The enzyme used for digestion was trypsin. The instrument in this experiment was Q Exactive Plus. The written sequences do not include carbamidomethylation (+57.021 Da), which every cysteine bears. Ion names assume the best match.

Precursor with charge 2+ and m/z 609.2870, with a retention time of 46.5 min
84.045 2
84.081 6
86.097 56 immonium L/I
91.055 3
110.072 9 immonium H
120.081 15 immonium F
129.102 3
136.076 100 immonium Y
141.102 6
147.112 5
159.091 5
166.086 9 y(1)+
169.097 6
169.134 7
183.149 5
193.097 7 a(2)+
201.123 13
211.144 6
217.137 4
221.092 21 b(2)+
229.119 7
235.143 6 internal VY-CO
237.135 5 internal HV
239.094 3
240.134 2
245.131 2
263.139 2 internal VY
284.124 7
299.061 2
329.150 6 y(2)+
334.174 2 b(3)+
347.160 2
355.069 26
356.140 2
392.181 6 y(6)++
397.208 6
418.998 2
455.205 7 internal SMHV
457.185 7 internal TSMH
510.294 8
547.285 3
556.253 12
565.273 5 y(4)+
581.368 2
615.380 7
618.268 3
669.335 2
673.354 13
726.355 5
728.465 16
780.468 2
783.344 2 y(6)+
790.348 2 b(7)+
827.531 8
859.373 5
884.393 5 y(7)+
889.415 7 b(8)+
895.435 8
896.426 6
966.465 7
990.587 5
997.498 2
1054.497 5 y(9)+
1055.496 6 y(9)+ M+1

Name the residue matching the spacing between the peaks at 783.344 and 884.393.
Observed difference: 101.049. Matching residue: threonine (T). Residue mass: 101.048.

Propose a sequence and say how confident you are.
YGLTSMHVYF
ID confidence: firm, 99%
Next best: none found

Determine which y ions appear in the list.
y1, y2, y4, y6, y7 and y9.

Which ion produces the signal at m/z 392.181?
What appears at m/z 392.181 is y(6)++, namely the last 6 residues (SMHVYF), charge 2+.

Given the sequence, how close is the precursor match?
Calculated m/z 609.2866 implies an error of +0.6 ppm.